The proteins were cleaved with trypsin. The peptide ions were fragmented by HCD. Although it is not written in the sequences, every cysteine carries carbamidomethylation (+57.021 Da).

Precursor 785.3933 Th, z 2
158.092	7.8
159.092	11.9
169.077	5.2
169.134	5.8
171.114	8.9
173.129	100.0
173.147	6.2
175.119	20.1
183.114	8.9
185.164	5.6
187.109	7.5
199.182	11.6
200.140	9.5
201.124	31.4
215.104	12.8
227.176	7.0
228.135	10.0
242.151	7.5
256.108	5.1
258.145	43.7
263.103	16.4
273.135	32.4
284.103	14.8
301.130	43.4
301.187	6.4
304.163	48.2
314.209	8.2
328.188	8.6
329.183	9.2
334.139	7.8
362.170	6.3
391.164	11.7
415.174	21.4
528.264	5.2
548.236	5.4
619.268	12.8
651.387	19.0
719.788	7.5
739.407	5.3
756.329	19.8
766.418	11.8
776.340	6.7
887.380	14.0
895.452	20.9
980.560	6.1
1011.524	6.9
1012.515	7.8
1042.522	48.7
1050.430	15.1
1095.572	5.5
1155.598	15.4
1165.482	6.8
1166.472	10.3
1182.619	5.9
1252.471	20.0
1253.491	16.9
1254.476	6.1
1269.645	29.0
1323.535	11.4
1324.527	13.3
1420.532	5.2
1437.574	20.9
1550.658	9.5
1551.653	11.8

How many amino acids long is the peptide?
Length: 12 residues.

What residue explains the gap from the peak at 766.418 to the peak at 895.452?
gap=129.034; residue=glutamate (E); residue mass=129.043

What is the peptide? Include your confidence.
NWNIFEDSLLYR
Confidence in the match: 99%

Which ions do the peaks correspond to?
{"y1-NH3": 158.092, "imm(W)": 159.092, "y1": 175.119, "a2": 273.135, "b2-NH3": 284.103, "b2": 301.130, "internal SLL": 314.209, "b3": 415.174, "b4": 528.264, "y5": 651.387, "y6": 766.418, "y7": 895.452, "y8": 1042.522, "y9": 1155.598, "y10": 1269.645}
Probable second peptide in the scan: SLGAFDVLLNASDYMHAEDER/3 at m/z 785.03, with b2 201.124, b3 258.145, y2 304.163, b4 329.183, y4 548.236, y5 619.268, y6 756.329, y8 1050.430, y11 1323.535, y12 1437.574, y13 1550.658